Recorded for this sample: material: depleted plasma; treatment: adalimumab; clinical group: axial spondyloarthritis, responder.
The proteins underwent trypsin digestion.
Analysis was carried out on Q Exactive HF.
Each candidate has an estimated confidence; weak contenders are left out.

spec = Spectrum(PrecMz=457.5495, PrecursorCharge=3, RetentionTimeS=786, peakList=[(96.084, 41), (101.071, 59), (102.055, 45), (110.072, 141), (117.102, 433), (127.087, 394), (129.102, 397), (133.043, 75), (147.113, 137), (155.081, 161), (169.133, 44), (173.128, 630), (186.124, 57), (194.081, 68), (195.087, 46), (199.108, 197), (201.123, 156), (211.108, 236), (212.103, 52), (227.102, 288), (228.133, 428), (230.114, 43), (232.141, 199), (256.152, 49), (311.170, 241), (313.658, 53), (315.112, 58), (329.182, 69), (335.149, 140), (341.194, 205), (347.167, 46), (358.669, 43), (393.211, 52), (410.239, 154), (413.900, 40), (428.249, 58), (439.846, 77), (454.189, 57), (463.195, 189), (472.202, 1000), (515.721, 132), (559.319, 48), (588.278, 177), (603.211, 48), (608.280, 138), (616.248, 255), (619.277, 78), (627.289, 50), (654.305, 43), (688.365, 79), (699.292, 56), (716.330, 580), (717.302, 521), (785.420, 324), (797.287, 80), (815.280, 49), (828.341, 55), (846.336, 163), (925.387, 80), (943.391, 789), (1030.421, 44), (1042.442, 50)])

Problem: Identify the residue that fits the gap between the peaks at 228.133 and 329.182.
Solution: A residue mass of 101.048, that of threonine (T), matches the observed gap of 101.049.

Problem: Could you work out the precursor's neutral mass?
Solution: Neutral mass: 1369.627 Da; formula: (m/z − 1.00728) × 3.

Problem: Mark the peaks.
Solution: y1 +K = 147.113, y3 +GH = 341.194, y5 +C(cam)D = 616.248, y6 +T = 717.302, y7 +Q(deam) = 846.336, y8 +P = 943.391, y8^2 = 472.202, y9 +V = 1042.442, b2 +VQ = 228.133, b3 +T = 329.182, b4 +V = 428.249, y1-18 = 129.102, y6-18 = 699.292, y7-18 = 828.341, y8-18 = 925.387, y8-18^2 = 463.195, y11-18^2 = 627.289, b2-17 = 211.108, b3-18 = 311.170, b4-18 = 410.239, internal-TV-28 = 173.128, internal-GH = 195.087, internal-PQ(deam)-28 = 199.108, internal-TV = 201.123, internal-QT-18 = 212.103, internal-PQ(deam) = 227.102, internal-QT = 230.114, internal-PQ(deam)TC(cam)D = 603.211, immonium Q = 101.071, immonium H = 110.072, immonium C(cam) = 133.043

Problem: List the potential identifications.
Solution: {"VQTVPQ(deam)TC(cam)DGHK": "99%"}

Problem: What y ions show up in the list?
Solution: y1, y3, y5, y6, y7, y8 and y9.

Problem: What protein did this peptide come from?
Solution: Pregnancy zone protein (PZP, P20742), residues 1351 to 1362.